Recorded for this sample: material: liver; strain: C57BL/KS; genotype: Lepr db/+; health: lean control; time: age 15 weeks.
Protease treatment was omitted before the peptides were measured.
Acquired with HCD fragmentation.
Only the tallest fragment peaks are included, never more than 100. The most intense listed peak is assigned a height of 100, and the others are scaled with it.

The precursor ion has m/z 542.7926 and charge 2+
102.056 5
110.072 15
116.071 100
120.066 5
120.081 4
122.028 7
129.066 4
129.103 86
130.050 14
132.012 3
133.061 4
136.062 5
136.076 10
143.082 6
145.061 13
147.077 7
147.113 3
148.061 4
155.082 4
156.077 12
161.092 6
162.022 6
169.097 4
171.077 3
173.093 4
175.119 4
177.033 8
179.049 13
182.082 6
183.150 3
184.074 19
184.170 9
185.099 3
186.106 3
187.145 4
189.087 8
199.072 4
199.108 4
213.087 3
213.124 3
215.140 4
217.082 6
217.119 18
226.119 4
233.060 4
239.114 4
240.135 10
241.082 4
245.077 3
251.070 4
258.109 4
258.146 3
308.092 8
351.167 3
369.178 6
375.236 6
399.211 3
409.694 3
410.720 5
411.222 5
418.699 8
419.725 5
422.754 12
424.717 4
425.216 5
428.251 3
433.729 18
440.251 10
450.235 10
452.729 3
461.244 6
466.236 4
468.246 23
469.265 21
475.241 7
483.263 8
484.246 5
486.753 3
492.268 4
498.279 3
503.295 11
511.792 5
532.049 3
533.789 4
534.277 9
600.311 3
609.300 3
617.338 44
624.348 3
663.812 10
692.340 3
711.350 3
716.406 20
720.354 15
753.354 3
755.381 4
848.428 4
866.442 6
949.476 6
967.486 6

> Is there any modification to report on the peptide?
Affirmative: cyclisation to pyroglutamate on the N-terminus.

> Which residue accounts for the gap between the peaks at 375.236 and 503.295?
gap=128.059; residue=glutamine (Q); residue mass=128.059

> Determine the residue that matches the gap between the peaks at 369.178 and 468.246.
Observed 99.068, residue mass 99.068, matched to valine (V).

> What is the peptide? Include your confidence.
1. [-17.0265]-QEKVNQRVT, 0.99

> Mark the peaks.
  102.056 y1-H2O
  120.066 y1
  213.087 a2
  241.082 b2
  351.167 b3-H2O
  369.178 b3
  375.236 y3
  399.211 internal NQR
  422.754 y7++
  425.216 b7-NH3++
  433.729 b7++
  440.251 a4
  450.235 b4-H2O
  468.246 b4
  483.263 b8++
  498.279 internal VNQR
  503.295 y4
  533.789 precursor-H2O++
  534.277 precursor-NH3++
  600.311 y5-NH3
  617.338 y5
  692.340 b6-H2O
  716.406 y6
  866.442 b7

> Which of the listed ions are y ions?
y1, y3, y4, y5, y6 and y7.

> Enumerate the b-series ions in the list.
b2, b3, b4, b7 and b8.

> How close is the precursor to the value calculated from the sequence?
By calculation the m/z is 542.7909, which means an error of +3.1 ppm.